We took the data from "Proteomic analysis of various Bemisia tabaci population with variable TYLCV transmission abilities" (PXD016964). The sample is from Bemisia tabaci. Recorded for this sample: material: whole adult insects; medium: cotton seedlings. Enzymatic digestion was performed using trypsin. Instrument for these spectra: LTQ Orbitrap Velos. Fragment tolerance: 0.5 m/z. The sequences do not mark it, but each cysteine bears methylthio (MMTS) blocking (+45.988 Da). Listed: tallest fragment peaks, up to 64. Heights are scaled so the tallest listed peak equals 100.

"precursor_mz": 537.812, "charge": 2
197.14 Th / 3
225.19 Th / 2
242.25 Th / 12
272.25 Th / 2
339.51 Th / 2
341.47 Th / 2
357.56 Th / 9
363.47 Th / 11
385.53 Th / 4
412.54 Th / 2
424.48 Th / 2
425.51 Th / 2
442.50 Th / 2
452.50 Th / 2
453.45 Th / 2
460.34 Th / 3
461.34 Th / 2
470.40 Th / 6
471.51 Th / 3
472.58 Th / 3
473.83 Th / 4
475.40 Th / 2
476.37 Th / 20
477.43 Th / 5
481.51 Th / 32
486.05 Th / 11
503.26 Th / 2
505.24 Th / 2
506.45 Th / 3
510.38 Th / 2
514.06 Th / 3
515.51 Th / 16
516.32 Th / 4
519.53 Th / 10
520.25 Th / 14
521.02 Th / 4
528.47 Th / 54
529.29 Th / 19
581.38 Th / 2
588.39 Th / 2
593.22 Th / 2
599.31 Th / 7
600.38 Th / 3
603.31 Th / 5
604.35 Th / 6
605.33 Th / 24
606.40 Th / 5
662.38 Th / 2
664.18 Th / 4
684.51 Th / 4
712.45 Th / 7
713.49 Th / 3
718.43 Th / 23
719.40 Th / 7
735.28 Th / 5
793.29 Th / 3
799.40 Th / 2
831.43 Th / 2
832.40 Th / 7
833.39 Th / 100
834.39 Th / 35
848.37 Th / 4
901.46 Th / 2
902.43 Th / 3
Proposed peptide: LKDLELSTR - very high
Molecular formula: C46H83N13O16
Monoisotopic mass: 1073.6081 Da
Matched intensity: 65%
Backbone bonds with an ion: 7 of 8
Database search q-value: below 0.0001
Organism: Bemisia tabaci
Measured neutral mass: 1073.609 Da
Assignments: 363.47 -> y3 | 476.37 -> y4 | 605.33 -> y5 | 718.43 -> y6 | 833.39 -> y7 | 481.51 -> y8(2+) | 242.25 -> b2 | 470.40 -> b4 | 599.31 -> b5 | 712.45 -> b6 | 799.40 -> b7 | 225.19 -> b2-17 | 581.38 -> b5-18 | 528.47 -> parent-18(2+) | 477.43 -> y4+i | 600.38 -> b5+i | 606.40 -> y5+i | 713.49 -> b6+i | 719.40 -> y6+i | 834.39 -> y7+i